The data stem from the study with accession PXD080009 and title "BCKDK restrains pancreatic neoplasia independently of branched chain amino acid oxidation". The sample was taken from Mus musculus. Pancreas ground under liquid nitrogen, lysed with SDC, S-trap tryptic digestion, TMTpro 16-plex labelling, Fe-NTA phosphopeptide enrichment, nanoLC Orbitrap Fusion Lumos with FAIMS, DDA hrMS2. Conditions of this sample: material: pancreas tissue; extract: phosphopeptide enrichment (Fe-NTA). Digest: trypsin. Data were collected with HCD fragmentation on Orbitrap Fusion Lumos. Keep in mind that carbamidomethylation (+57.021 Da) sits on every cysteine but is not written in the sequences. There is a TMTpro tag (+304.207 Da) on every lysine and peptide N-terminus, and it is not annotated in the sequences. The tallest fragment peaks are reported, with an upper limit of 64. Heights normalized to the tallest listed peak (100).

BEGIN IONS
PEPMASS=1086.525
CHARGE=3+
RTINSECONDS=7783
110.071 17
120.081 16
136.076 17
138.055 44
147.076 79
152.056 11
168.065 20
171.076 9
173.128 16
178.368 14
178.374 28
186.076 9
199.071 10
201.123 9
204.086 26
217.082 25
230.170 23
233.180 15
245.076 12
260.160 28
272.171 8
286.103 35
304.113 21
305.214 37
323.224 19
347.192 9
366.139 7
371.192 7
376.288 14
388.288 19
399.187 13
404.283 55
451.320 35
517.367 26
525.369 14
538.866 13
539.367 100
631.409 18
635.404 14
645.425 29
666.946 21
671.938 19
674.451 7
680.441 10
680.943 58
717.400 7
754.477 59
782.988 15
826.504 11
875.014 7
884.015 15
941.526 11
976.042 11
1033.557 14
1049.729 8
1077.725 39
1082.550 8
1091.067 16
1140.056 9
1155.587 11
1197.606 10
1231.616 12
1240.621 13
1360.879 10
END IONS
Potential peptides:
* VLQKPSVFGSDS[+79.9663]DDDETSVSESLQ: 90%
* VLQKPSVFGS[+79.9663]DSDDDETSVSESLQ: 5%
Modified residues: phosphorylation on S12 | Elemental formula: C123[13C]14H220N29[15N]4O55P | Calculated mass: 3256.5521 Da | Matched intensity: 65% | Cleavages seen: 15 of 23 | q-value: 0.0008 | Protein: Nuclear speckle splicing regulatory protein 1 (Nsrp1, Q5NCR9) | Position in protein: 22-45 | Termini: one end was not made by the enzyme
Interpreted peaks (first sequence): 120.081 (F immonium), 147.076 (y1), 173.128 (int. SL-CO), 199.071 (int. SE-H2O), 201.123 (int. SL), 217.082 (int. SE), 245.076 (int. DE), 260.160 (y2), 286.103 (int. SES-H2O), 304.113 (int. SES), 305.214 (tag ion), 347.192 (y3), 376.288 (a1), 404.283 (b1), 517.367 (b2), 539.367 (b4²⁺), 631.409 (b6²⁺), 645.425 (b3), 671.938 (b7-H2O²⁺), 674.451 (int. LQK), 680.943 (b7²⁺), 754.477 (b8²⁺), 782.988 (b9²⁺), 826.504 (b10²⁺), 875.014 (b11-H2O²⁺), 884.015 (b11²⁺), 976.042 (b13-H3PO4²⁺), 1033.557 (b14-H3PO4²⁺), 1049.729 (a4), 1077.725 (b4), 1082.550 (b14²⁺), 1091.067 (b15-H3PO4²⁺), 1140.056 (b15²⁺), 1155.587 (b16-H3PO4²⁺), 1360.879 (b7)